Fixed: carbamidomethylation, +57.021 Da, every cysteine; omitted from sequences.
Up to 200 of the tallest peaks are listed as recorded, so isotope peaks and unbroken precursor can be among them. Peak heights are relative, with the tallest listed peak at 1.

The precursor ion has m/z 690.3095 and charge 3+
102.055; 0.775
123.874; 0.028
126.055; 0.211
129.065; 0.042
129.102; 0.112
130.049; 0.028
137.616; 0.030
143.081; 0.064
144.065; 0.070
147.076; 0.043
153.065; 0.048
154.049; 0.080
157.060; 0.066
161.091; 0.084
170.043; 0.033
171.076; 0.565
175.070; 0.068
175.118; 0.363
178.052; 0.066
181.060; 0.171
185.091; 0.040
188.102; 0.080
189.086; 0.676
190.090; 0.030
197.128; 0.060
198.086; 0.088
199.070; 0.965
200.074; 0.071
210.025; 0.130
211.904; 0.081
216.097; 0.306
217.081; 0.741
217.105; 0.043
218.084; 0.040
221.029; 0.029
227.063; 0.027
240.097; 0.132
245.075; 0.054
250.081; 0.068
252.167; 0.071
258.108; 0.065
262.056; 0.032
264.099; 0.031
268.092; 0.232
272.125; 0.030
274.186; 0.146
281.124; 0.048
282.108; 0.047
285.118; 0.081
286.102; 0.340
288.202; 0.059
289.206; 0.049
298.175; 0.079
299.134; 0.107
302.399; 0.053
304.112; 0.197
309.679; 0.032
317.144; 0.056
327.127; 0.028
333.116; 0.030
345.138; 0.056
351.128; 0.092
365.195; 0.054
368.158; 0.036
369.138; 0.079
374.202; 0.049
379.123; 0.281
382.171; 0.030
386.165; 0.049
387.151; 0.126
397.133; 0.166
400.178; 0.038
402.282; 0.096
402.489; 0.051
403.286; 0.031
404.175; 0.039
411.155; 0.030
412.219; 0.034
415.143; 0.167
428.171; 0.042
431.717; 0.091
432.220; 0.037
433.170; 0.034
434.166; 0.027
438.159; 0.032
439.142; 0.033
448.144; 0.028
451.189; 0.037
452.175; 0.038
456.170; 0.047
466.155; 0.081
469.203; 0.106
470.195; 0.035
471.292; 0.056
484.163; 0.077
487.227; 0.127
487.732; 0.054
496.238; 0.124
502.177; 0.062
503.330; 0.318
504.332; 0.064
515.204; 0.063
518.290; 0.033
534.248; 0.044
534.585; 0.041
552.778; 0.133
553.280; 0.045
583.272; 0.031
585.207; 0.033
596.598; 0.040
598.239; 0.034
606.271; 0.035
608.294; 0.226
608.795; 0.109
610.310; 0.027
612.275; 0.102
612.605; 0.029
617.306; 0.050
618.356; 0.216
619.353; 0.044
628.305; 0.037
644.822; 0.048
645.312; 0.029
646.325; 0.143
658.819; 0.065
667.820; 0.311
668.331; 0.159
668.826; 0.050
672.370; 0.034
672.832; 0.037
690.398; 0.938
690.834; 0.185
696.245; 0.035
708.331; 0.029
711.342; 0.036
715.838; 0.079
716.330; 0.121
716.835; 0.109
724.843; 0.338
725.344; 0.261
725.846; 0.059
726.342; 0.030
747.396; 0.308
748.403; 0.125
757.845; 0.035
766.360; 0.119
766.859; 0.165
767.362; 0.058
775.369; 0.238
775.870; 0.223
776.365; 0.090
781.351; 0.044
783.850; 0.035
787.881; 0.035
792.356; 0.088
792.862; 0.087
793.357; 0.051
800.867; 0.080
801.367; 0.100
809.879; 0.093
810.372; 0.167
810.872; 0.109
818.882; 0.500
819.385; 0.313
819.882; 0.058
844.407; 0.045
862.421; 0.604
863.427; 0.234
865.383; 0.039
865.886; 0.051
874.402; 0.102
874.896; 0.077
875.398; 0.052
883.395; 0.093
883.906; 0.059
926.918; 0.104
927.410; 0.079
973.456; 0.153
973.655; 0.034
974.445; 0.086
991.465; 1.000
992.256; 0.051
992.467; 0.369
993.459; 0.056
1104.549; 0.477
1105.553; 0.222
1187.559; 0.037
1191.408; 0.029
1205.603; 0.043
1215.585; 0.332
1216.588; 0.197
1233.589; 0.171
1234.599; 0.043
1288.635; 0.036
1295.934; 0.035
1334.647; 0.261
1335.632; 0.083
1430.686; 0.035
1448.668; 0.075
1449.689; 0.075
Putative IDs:
  ESSESTNTT(fo)IEDEDTKVR	85%
Mods: formylation on T9 | Bond coverage: 16 of 17 | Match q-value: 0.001
Peak labels: {"175.118": "y1", "274.186": "y2", "402.282": "y3", "503.330": "y4", "252.167": "y4 2+", "618.356": "y5", "309.679": "y5 2+", "747.396": "y6", "374.202": "y6 2+", "862.421": "y7", "431.717": "y7 2+", "991.465": "y8", "496.238": "y8 2+", "1104.549": "y9", "552.778": "y9 2+", "1233.589": "y10", "617.306": "y10 2+", "1334.647": "y11", "667.820": "y11 2+", "1448.668": "y12", "724.843": "y12 2+", "775.369": "y13 2+", "818.882": "y14 2+", "883.395": "y15 2+", "926.918": "y16 2+", "217.081": "b2", "304.112": "b3", "365.195": "y6-H2O 2+", "844.407": "y7-H2O", "973.456": "y8-H2O", "974.445": "y8-NH3", "487.227": "y8-H2O 2+", "1215.585": "y10-H2O", "608.294": "y10-H2O 2+", "658.819": "y11-H2O 2+", "1430.686": "y12-H2O", "715.838": "y12-H2O 2+", "716.330": "y12-NH3 2+", "766.360": "y13-H2O 2+", "766.859": "y13-NH3 2+", "809.879": "y14-H2O 2+", "810.372": "y14-NH3 2+", "874.402": "y15-H2O 2+", "199.070": "b2-H2O", "286.102": "b3-H2O", "415.143": "b4-H2O", "502.177": "b5-H2O", "102.055": "a1", "189.086": "a2", "147.076": "internal SS-CO", "157.060": "internal SS-H2O", "175.070": "internal SS", "188.102": "internal TN-CO", "198.086": "internal TN-H2O", "216.097": "internal TN", "227.063": "internal ED-H2O", "245.075": "internal ED", "299.134": "internal TNT-H2O", "317.144": "internal TNT", "327.127": "internal NTT(fo)-H2O", "345.138": "internal NTT(fo)", "404.175": "internal STNT", "190.090": "a2 M+1", "200.074": "b2-H2O M+1", "217.105": "internal TN M+1", "218.084": "b2 M+1", "403.286": "y3 M+1", "432.220": "y7 2+ M+1", "487.732": "y8-H2O 2+ M+1", "504.332": "y4 M+1", "553.280": "y9 2+ M+1", "608.795": "y10-H2O 2+ M+1", "619.353": "y5 M+1", "668.331": "y11 2+ M+1", "668.826": "y11 2+ M+2", "716.835": "y12-NH3 2+ M+1", "725.344": "y12 2+ M+1", "725.846": "y12 2+ M+2", "726.342": "y12 2+ M+3", "748.403": "y6 M+1", "767.362": "y13-NH3 2+ M+1", "775.870": "y13 2+ M+1", "776.365": "y13 2+ M+2", "810.872": "y14-NH3 2+ M+1", "819.385": "y14 2+ M+1", "819.882": "y14 2+ M+2", "863.427": "y7 M+1", "874.896": "y15-H2O 2+ M+1", "875.398": "y15-H2O 2+ M+2", "883.906": "y15 2+ M+1", "927.410": "y16 2+ M+1", "992.467": "y8 M+1", "993.459": "y8 M+2", "1105.553": "y9 M+1", "1216.588": "y10-H2O M+1", "1234.599": "y10 M+1", "1335.632": "y11 M+1", "1449.689": "y12 M+1"}

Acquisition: Species in the dataset: Mus musculus and Rattus norvegicus. Recorded for this sample: material: brain plasma membrane-enriched fraction; genotype: TRPC1 knockout; treatment: affinity purification with anti-TRPC1 antibodies (1A+1B); extract: solubilised in ComplexioLyte CL-91. The enzyme used for digestion was trypsin.